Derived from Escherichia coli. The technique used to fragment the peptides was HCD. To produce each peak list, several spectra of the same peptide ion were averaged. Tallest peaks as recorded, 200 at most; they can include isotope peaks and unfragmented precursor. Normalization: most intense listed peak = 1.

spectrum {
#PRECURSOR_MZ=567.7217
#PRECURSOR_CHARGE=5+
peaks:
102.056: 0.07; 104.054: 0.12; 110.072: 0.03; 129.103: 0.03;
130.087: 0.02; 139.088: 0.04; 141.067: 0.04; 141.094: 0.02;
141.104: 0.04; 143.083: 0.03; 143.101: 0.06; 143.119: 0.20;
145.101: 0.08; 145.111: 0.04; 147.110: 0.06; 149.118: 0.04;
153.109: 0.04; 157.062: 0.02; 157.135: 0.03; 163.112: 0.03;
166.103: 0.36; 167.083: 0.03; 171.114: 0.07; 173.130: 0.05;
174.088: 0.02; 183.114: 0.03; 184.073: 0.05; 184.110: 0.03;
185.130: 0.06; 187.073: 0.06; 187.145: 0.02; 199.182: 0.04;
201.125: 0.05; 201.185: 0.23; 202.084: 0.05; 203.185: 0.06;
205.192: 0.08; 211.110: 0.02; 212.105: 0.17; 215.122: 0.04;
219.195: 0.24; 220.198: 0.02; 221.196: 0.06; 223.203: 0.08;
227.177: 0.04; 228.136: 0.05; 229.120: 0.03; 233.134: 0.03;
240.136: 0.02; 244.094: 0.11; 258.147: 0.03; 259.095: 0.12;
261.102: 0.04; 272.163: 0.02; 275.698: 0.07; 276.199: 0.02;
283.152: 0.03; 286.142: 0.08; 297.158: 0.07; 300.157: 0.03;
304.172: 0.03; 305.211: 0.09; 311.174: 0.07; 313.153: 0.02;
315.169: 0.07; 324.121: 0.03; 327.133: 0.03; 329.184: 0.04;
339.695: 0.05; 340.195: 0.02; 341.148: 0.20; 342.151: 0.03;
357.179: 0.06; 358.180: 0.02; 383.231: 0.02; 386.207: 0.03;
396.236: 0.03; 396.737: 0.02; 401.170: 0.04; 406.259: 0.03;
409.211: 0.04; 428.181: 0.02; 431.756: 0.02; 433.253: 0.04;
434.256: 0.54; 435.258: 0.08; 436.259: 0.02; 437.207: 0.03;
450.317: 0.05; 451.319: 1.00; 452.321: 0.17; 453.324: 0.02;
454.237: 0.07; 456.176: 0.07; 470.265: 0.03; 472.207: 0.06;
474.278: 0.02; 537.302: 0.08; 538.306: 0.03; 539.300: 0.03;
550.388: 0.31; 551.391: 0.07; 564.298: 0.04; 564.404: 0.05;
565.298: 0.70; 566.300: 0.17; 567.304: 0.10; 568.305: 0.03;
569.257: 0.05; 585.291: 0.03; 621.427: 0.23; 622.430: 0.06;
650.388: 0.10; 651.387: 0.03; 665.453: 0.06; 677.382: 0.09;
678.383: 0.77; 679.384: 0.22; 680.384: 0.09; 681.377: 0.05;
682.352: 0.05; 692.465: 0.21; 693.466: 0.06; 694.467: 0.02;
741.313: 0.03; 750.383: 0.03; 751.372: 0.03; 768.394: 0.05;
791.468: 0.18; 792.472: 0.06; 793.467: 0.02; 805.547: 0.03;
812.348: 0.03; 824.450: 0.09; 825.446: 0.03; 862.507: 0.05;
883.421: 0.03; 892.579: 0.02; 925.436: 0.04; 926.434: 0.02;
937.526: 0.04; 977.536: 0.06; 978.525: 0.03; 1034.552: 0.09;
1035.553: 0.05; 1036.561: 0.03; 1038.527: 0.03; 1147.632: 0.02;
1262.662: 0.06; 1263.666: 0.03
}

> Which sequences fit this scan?
[+304.2054]-EMLIADGIDPNELLNSLAAVK[+304.2054]
Estimated confidence: secure, 99%
Also possible: none close

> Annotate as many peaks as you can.
y1	451.32
b3	678.38
b2	565.30
b1	434.26
y2	550.39
y3	621.43
b3 isotope	679.38
y4	692.47
internal-GI-28	143.12
internal-PNE	341.15
b4	791.47
y1 isotope	452.32
internal-PN	212.11
b2 isotope	566.30
immonium M	104.05
internal-NE	244.09
a3	650.39
b2 2nd isotope	567.30
tag ion	305.21
b7	1034.55
b3 2nd isotope	680.38
b1 isotope	435.26
a2	537.30
internal-DGI	286.14
internal-PNEL	454.24
internal-LNS-18	297.16
y2^2+	275.70
internal-DPNE	456.18
internal-GI	171.11
internal-LNS	315.17
immonium E	102.06
y2 isotope	551.39
internal-IA	185.13
y4 isotope	693.47
b4 isotope	792.47
internal-AD	187.07
y3 isotope	622.43
b9	1262.66
internal-NEL	357.18
b6	977.54
internal-LN	228.14
b5	862.51
internal-NS	202.08
internal-NS-18	184.07
internal-SL-28	173.13
b7 isotope	1035.55
b3 3rd isotope	681.38
internal-SL	201.13
internal-LI-28	199.18
internal-DGID	401.17
internal-LI	227.18
internal-IA-28	157.14
internal-IAD	300.16
internal-AA	143.08
internal-DPN	327.13
internal-NSLA	386.21
a1	406.26
y5	805.55
b2 3rd isotope	568.31
internal-SL-18	183.11
internal-PNE isotope	342.15
a3 isotope	651.39
internal-NELL	470.27
internal-PN-28	184.11
b6 isotope	978.53
internal-ID	229.12
a2 isotope	538.31
b7 2nd isotope	1036.56
b9 isotope	1263.67
b4 2nd isotope	793.47
internal-NEL isotope	358.18
y1 2nd isotope	453.32
b1 2nd isotope	436.26
internal-SLA	272.16
internal-NS-28	174.09
b8	1147.63
y6	892.58
y2^2+ isotope	276.20
y4 2nd isotope	694.47

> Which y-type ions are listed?
y1, y2, y3, y4, y5 and y6.